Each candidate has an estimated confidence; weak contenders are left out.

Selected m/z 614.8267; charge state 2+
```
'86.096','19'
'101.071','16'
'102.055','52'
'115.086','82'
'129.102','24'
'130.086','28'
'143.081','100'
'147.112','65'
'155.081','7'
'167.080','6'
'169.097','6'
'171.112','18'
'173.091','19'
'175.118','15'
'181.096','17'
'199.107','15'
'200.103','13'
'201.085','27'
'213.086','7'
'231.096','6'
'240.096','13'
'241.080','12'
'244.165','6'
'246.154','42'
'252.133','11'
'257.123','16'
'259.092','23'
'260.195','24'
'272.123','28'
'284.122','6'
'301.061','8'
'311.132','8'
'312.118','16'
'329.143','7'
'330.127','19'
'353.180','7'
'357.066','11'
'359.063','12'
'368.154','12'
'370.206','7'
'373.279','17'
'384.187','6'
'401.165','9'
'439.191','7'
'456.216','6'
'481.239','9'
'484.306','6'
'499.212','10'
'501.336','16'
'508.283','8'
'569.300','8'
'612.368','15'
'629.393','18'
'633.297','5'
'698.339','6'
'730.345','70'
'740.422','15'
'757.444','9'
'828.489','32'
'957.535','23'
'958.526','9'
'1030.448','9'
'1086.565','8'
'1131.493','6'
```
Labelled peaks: y1 at 147.11, y2 at 260.20, y3 at 373.28, y4 at 501.34, y5 at 629.39, y6 at 757.44, y7 at 828.49, y8 at 957.54, y9 at 1086.57, b2 at 143.08, b3 at 272.12, b4 at 401.17, y1-H2O at 129.10, y1-NH3 at 130.09, y4-NH3 at 484.31, y5-NH3 at 612.37, y6-NH3 at 740.42, a2 at 115.09, internal AE-CO at 173.09, internal AQ at 200.10, internal AE at 201.09, internal EE-CO at 231.10, internal EE-H2O at 241.08, internal QQ at 257.12, internal EE at 259.09, internal EAQ-H2O at 311.13, internal AEE-H2O at 312.12, internal EAQ at 329.14, internal AEE at 330.13, internal QQL at 370.21, internal AQQQ at 456.22, immonium L/I at 86.10, immonium Q at 101.07, immonium E at 102.06
Suggested sequence: AAEEAQQQLIK
Chance of being right: 99%
PTMs: none
Formula: C52H89N15O19
Calculated mass: 1227.6459 Da
Matched intensity: 68%
Cleavages seen: 9 of 10
Protein: Lipoprotein SmpA/OmlA domain-containing protein (NITMOv2_4555, A0A0K2GJA1)
Protein positions: 138-148
Precursor neutral mass: 1227.639 Da
Residues the ladder does not order: none

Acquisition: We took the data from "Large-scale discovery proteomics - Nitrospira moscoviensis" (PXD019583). Material from Nitrospira moscoviensis was analysed. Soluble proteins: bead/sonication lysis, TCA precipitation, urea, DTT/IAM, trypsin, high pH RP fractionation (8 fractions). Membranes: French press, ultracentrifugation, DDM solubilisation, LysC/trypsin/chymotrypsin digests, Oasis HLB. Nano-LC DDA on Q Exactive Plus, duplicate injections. Cleaved with trypsin.